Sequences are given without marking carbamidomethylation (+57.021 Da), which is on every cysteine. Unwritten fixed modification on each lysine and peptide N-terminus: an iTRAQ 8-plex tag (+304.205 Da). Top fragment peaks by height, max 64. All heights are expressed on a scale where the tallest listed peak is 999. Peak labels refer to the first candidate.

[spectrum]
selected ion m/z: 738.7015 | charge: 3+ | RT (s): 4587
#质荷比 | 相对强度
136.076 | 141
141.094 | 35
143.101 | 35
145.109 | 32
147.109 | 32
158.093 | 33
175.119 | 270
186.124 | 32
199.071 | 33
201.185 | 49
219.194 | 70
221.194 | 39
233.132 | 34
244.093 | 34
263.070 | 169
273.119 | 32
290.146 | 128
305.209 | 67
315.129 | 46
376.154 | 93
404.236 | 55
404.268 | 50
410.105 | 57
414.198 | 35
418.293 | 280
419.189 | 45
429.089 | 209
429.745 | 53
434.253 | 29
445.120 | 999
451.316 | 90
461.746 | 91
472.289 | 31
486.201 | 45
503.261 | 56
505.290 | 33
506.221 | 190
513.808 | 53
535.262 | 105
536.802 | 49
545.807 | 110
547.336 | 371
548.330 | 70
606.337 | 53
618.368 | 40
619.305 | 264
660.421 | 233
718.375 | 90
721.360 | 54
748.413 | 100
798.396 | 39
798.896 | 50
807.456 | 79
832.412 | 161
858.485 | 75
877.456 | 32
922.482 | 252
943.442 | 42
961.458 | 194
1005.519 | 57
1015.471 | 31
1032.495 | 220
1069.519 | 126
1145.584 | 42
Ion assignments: {"158.09": "y1-17", "175.12": "y1", "244.09": "EN internal", "263.07": "M[+15.9949]D internal", "273.12": "y2-17", "290.15": "y2", "305.21": "intact tag", "315.13": "AEN internal", "376.15": "LM[+15.9949]D internal", "410.11": "M[+15.9949]DM[+15.9949] internal", "414.20": "AENV internal", "418.29": "b1", "419.19": "y3", "506.22": "y4", "547.34": "b2", "548.33": "b2 isotope", "619.31": "y5", "660.42": "b3", "718.38": "y6", "807.46": "b4", "832.41": "y7", "858.49": "b5-64", "922.48": "b5", "943.44": "y8-18", "961.46": "y8", "1005.52": "b6-64", "1015.47": "y9-17", "1032.50": "y9", "1069.52": "b6", "1145.58": "y10"}
Sequence: LELM[+15.9949]DM[+15.9949]IAENVLSEDR [0.99]
Molecular formula: C85[13C]7H156N23[15N]O34S2
Precursor mass error: -1.6 ppm
Backbone bonds with an ion: 15 of 15
Source protein: Vacuolar protein sorting-associated protein 33A (Vps33a, Q63615)
Residues: 87-102
Neutral mass: 2213.083 Da
Order taken from the database: none

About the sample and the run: The origin of the sample is Rattus rattus. Conditions of this sample: material: INS-1E insulinoma cells; strain: INS-1E. Peptides were generated by digestion with trypsin. Which instrument and fragmentation? LTQ Orbitrap Velos and HCD.